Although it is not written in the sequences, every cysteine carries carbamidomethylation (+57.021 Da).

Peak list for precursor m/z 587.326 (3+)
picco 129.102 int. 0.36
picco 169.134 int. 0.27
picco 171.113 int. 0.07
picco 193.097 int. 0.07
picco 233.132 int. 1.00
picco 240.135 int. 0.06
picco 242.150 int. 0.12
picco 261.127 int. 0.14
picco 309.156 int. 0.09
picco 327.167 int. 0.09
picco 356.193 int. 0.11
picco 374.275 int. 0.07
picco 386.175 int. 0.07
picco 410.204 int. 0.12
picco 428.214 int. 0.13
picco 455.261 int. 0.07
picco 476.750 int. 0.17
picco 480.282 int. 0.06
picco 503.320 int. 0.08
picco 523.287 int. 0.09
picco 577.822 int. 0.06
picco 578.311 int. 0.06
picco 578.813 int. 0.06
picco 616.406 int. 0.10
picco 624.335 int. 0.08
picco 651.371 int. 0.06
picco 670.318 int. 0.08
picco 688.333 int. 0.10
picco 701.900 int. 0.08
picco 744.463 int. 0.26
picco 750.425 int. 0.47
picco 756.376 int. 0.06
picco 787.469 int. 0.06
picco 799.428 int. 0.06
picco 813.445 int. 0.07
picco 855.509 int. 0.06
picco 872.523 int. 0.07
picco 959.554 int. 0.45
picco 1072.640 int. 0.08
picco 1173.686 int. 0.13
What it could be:
1. M[Oxidation]LPTQTISQGAIEKVK, 99%
Chemical formula: C76H134N20O25S
Calculated monoisotopic mass: 1758.9550 Da
Share of listed intensity explained: 74%
Source protein: Carbamoyl-phosphate synthase [ammonia], mitochondrial (CPS1, P31327)
Position in protein: 1209-1224
Neutral mass: 1758.956 Da
Marked peaks:
mz,ion
374.275,y3
503.320,y4
616.406,y5
744.463,y7
872.523,y8
959.554,y9
480.282,y9^2+
1072.640,y10
1173.686,y11
651.371,y12^2+
701.900,y13^2+
750.425,y14^2+
261.127,b2
688.333,b6
129.102,y1-18
523.287,b5-64
624.335,b6-64
670.318,b6-18
233.132,a2
242.150,internal GAI
309.156,internal PTQ-18
327.167,internal PTQ
428.214,internal PTQT

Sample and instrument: The material is from Homo sapiens. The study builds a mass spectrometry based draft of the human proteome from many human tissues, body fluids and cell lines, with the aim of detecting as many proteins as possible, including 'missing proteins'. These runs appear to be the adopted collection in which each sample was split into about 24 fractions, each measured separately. The fragmentation method was HCD.